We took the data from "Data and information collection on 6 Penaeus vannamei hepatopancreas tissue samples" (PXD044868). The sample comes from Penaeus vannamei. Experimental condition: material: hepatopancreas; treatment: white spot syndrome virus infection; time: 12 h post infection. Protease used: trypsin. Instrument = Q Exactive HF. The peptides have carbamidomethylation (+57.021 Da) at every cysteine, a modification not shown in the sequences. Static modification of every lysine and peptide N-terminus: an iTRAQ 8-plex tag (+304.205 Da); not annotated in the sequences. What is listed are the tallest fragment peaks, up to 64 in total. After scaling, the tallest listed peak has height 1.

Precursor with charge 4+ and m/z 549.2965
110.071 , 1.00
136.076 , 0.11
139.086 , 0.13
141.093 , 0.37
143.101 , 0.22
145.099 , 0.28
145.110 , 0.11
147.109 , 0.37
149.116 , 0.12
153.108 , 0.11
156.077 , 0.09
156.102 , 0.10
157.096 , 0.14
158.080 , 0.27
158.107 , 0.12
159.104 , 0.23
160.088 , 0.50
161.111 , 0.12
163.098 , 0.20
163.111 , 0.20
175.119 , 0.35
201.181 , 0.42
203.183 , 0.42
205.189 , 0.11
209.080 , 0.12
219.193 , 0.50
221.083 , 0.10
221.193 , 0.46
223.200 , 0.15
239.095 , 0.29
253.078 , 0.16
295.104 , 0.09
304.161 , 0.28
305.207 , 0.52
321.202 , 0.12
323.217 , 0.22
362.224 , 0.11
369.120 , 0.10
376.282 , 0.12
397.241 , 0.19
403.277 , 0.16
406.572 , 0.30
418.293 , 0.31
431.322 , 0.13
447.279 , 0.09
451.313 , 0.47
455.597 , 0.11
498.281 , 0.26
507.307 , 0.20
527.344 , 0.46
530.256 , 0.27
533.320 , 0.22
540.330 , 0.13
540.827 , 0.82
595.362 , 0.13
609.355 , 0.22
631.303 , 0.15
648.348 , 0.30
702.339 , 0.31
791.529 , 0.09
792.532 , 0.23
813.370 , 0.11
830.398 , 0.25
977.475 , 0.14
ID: IDDKHFQATPEER, almost certain, 99%
Modified residues: only the fixed ones; Theoretical neutral mass: 2193.1640 Da; Mass error: -3.2 ppm; Matched intensity: 35%; Source protein: Cj-cadherin (C7M84_005469, A0A3R7SUQ8); Species: Penaeus vannamei; Precursor neutral mass: 2193.157 Da; Stretches of unproven order: P10-E11
Identified fragments:
110.071 , 1.00 (imm. H)
136.076 , 0.11 (n/a)
139.086 , 0.13 (n/a)
141.093 , 0.37 (n/a)
143.101 , 0.22 (n/a)
145.099 , 0.28 (n/a)
145.110 , 0.11 (n/a)
147.109 , 0.37 (n/a)
149.116 , 0.12 (n/a)
153.108 , 0.11 (n/a)
156.077 , 0.09 (n/a)
156.102 , 0.10 (n/a)
157.096 , 0.14 (n/a)
158.080 , 0.27 (n/a)
158.107 , 0.12 (n/a)
159.104 , 0.23 (n/a)
160.088 , 0.50 (n/a)
161.111 , 0.12 (n/a)
163.098 , 0.20 (n/a)
163.111 , 0.20 (n/a)
175.119 , 0.35 (y(1))
201.181 , 0.42 (n/a)
203.183 , 0.42 (n/a)
205.189 , 0.11 (n/a)
209.080 , 0.12 (n/a)
219.193 , 0.50 (n/a)
221.083 , 0.10 (n/a)
221.193 , 0.46 (n/a)
223.200 , 0.15 (n/a)
239.095 , 0.29 (n/a)
253.078 , 0.16 (n/a)
295.104 , 0.09 (n/a)
304.161 , 0.28 (y(2))
305.207 , 0.52 (n/a)
321.202 , 0.12 (n/a)
323.217 , 0.22 (n/a)
362.224 , 0.11 (n/a)
369.120 , 0.10 (n/a)
376.282 , 0.12 (n/a)
397.241 , 0.19 (n/a)
403.277 , 0.16 (n/a)
406.572 , 0.30 (b(5)^3+)
418.293 , 0.31 (b(1))
431.322 , 0.13 (n/a)
447.279 , 0.09 (n/a)
451.313 , 0.47 (n/a)
455.597 , 0.11 (b(6)^3+)
498.281 , 0.26 (b(7)^3+)
507.307 , 0.20 (n/a)
527.344 , 0.46 (n/a)
530.256 , 0.27 (y(4))
533.320 , 0.22 (b(2))
540.330 , 0.13 (n/a)
540.827 , 0.82 (b(4)^2+)
595.362 , 0.13 (n/a)
609.355 , 0.22 (b(5)^2+)
631.303 , 0.15 (y(5))
648.348 , 0.30 (b(3))
702.339 , 0.31 (y(6))
791.529 , 0.09 (n/a)
792.532 , 0.23 (n/a)
813.370 , 0.11 (y(7)-NH3)
830.398 , 0.25 (y(7))
977.475 , 0.14 (y(8))